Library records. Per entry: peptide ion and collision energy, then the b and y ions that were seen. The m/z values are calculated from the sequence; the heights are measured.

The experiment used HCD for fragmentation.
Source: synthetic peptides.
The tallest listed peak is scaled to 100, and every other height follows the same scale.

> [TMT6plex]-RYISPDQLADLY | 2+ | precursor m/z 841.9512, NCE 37
<peaks>
  picco 182.08 int. 4 <y1>
  picco 295.17 int. 4 <y2>
  picco 386.27 int. 4 <b1>
  picco 481.27 int. 100 <b6 2+>
  picco 545.30 int. 60 <b7 2+>
  picco 549.33 int. 3 <b2>
  picco 601.84 int. 23 <b8 2+>
  picco 637.36 int. 15 <b9 2+>
  picco 662.42 int. 4 <b3>
  picco 694.87 int. 92 <b10 2+>
  picco 749.45 int. 5 <b4>
  picco 751.41 int. 3 <b11 2+>
  picco 961.53 int. 26 <b6>
  picco 1089.59 int. 13 <b7>
  picco 1202.67 int. 3 <b8>
  picco 1273.71 int. 2 <b9>
  picco 1388.74 int. 11 <b10>
</peaks>

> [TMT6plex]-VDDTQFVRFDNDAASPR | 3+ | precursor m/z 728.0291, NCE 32
<peaks>
  picco 175.12 int. 22 <y1>
  picco 272.17 int. 22 <y2>
  picco 329.24 int. 11 <b1>
  picco 444.27 int. 22 <b2>
  picco 501.28 int. 100 <y5>
  picco 559.29 int. 56 <b3>
  picco 726.87 int. 33 <b10 2+>
  picco 730.35 int. 22 <y7>
  picco 788.40 int. 22 <b5>
  picco 812.40 int. 22 <y14 2+>
  picco 841.40 int. 33 <b12 2+>
</peaks>

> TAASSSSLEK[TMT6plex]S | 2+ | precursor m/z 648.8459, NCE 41
<peaks>
  picco 173.09 int. 100 <b2>
  picco 244.13 int. 17 <b3>
  picco 463.31 int. 52 <y2>
  picco 592.35 int. 45 <y3>
  picco 705.43 int. 33 <y4>
  picco 792.47 int. 39 <y5>
  picco 879.50 int. 29 <y6>
  picco 966.53 int. 21 <y7>
  picco 1053.56 int. 18 <y8>
</peaks>

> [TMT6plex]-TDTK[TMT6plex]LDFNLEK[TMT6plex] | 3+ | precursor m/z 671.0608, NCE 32
<peaks>
  picco 331.22 int. 3 <b1>
  picco 376.28 int. 11 <y1>
  picco 446.24 int. 16 <b2>
  picco 452.78 int. 5 <b4 2+>
  picco 505.32 int. 10 <y2>
  picco 509.32 int. 6 <b5 2+>
  picco 547.29 int. 1 <b3>
  picco 566.83 int. 100 <b6 2+>
  picco 618.40 int. 7 <y3>
  picco 640.37 int. 7 <b7 2+>
  picco 697.39 int. 16 <b8 2+>
  picco 732.45 int. 7 <y4>
  picco 732.94 int. 3 <y8 2+>
  picco 753.93 int. 8 <b9 2+>
  picco 783.47 int. 24 <y9 2+>
  picco 818.45 int. 11 <b10 2+>
  picco 840.98 int. 6 <y10 2+>
  picco 879.51 int. 41 <y5>
  picco 994.54 int. 5 <y6>
  picco 1107.62 int. 2 <y7>
  picco 1132.66 int. 2 <b6>
</peaks>

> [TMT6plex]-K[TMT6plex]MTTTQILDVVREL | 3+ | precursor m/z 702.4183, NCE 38
<peaks>
  picco 132.10 int. 2 <y1>
  picco 294.22 int. 12 <b1 2+>
  picco 359.74 int. 12 <b2 2+>
  picco 410.26 int. 16 <b3 2+>
  picco 417.25 int. 7 <y3>
  picco 460.79 int. 18 <b4 2+>
  picco 511.31 int. 25 <b5 2+>
  picco 516.31 int. 9 <y4>
  picco 575.34 int. 100 <b6 2+>
  picco 587.43 int. 7 <b1>
  picco 615.38 int. 58 <y5>
  picco 631.88 int. 48 <b7 2+>
  picco 688.42 int. 24 <b8 2+>
  picco 718.47 int. 3 <b2>
  picco 730.41 int. 32 <y6>
  picco 745.94 int. 76 <b9 2+>
  picco 795.47 int. 8 <b10 2+>
  picco 819.52 int. 3 <b3>
  picco 843.49 int. 39 <y7>
  picco 845.00 int. 5 <b11 2+>
  picco 920.56 int. 5 <b4>
  picco 956.58 int. 22 <y8>
  picco 1021.61 int. 4 <b5>
  picco 1084.64 int. 10 <y9>
  picco 1149.67 int. 5 <b6>
  picco 1185.68 int. 8 <y10>
  picco 1286.73 int. 5 <y11>
  picco 1387.78 int. 4 <y12>
  picco 1518.82 int. 4 <y13>
</peaks>

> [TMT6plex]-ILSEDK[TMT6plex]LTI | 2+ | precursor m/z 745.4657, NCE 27
<peaks>
  picco 343.25 int. 80 <b1>
  picco 456.34 int. 40 <b2>
  picco 572.85 int. 20 <b6 2+>
  picco 629.39 int. 80 <b7 2+>
  picco 679.92 int. 100 <b8 2+>
  picco 703.49 int. 80 <y4>
  picco 787.44 int. 80 <b5>
  picco 1147.68 int. 40 <y8>
</peaks>

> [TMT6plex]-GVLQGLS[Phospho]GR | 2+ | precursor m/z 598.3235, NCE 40
<peaks>
  picco 175.12 int. 75 <y1>
  picco 232.14 int. 53 <y2>
  picco 287.19 int. 52 <b1>
  picco 386.26 int. 100 <b2>
  picco 499.34 int. 90 <b3>
  picco 627.40 int. 81 <b4>
  picco 684.42 int. 65 <b5>
  picco 797.51 int. 8 <b6>
</peaks>

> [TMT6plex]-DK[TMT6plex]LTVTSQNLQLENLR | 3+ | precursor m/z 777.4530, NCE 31
<peaks>
  picco 175.12 int. 28 <y1>
  picco 288.20 int. 84 <y2>
  picco 345.20 int. 24 <b1>
  picco 351.73 int. 7 <b2 2+>
  picco 402.25 int. 18 <y3>
  picco 408.27 int. 17 <b3 2+>
  picco 458.80 int. 49 <b4 2+>
  picco 508.33 int. 43 <b5 2+>
  picco 531.29 int. 17 <y4>
  picco 558.86 int. 44 <b6 2+>
  picco 564.31 int. 2 <y9 2+>
  picco 602.37 int. 26 <b7 2+>
  picco 644.37 int. 26 <y5>
  picco 666.40 int. 43 <b8 2+>
  picco 702.46 int. 3 <b2>
  picco 723.42 int. 67 <b9 2+>
  picco 772.43 int. 100 <y6>
  picco 779.96 int. 32 <b10 2+>
  picco 815.54 int. 4 <b3>
  picco 843.99 int. 23 <b11 2+>
  picco 885.52 int. 17 <y7>
  picco 900.54 int. 6 <b12 2+>
  picco 916.59 int. 4 <b4>
  picco 965.06 int. 7 <b13 2+>
  picco 993.58 int. 14 <y15 2+>
  picco 999.56 int. 22 <y8>
  picco 1015.66 int. 6 <b5>
  picco 1078.62 int. 10 <b15 2+>
  picco 1116.70 int. 3 <b6>
  picco 1127.62 int. 5 <y9>
  picco 1214.65 int. 9 <y10>
  picco 1315.70 int. 10 <y11>
</peaks>

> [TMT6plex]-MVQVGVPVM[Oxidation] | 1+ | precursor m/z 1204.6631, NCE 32
<peaks>
  picco 166.05 int. 3 <y1>
  picco 265.12 int. 1 <y2>
  picco 361.21 int. 11 <b1>
  picco 362.17 int. 14 <y3>
  picco 460.28 int. 16 <b2>
  picco 461.24 int. 1 <y4>
  picco 588.34 int. 44 <b3>
  picco 687.41 int. 29 <b4>
  picco 744.43 int. 100 <b5>
  picco 843.50 int. 93 <b6>
  picco 940.55 int. 3 <b7>
  picco 1039.62 int. 7 <b8>
</peaks>